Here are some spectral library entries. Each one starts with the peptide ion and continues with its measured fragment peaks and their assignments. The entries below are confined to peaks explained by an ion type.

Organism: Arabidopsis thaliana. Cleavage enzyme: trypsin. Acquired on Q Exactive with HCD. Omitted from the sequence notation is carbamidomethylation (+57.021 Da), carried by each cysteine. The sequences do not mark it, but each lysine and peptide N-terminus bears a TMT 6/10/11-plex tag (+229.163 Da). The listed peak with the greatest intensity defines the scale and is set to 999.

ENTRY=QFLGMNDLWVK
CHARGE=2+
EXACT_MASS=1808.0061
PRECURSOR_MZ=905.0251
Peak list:
120.08, 186 [immonium F]
230.17, 999 [cleaved tag]
330.24, 217 [a1]
358.23, 464 [b1]
376.28, 640 [y1]
475.35, 372 [y2]
477.31, 162 [a2]
505.31, 390 [b2]
618.38, 306 [b3]
661.43, 383 [y3]
675.41, 266 [b4]
774.52, 276 [y4]
920.52, 175 [b6]
1035.54, 467 [b7]
END
Chance of being right: 0.99

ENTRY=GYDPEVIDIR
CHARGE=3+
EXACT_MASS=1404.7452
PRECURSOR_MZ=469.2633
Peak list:
136.08, 206 [immonium Y]
175.12, 229 [y1]
230.17, 394 [cleaved tag]
271.18, 98 [y2-NH3]
287.20, 101 [b1]
288.21, 999 [y2]
403.24, 94 [y3]
422.27, 131 [a2]
450.26, 190 [b2]
516.32, 148 [y4]
565.29, 808 [b3]
615.39, 205 [y5]
662.34, 81 [b4]
726.43, 61 [y6-H2O]
763.40, 114 [a5]
791.40, 176 [b5]
792.39, 72 [b5 iso1]
END
Chance of being right: 0.99

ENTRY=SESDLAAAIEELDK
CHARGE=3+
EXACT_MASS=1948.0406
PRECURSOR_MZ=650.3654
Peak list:
214.12, 88 [int. AAA]
230.17, 619 [cleaved tag]
256.17, 85 [int. LAA]
376.28, 719 [y1]
491.31, 639 [y2]
586.39, 99 [y3-H2O]
604.40, 354 [y3]
648.31, 753 [b4]
733.44, 221 [y4]
734.44, 119 [y4 iso1]
761.40, 680 [b5]
804.45, 70 [a6]
832.45, 912 [b6]
862.49, 313 [y5]
863.50, 116 [y5 iso1]
903.49, 902 [b7]
974.53, 999 [b8]
1100.61, 81 [y8-NH3]
END
Chance of being right: 0.99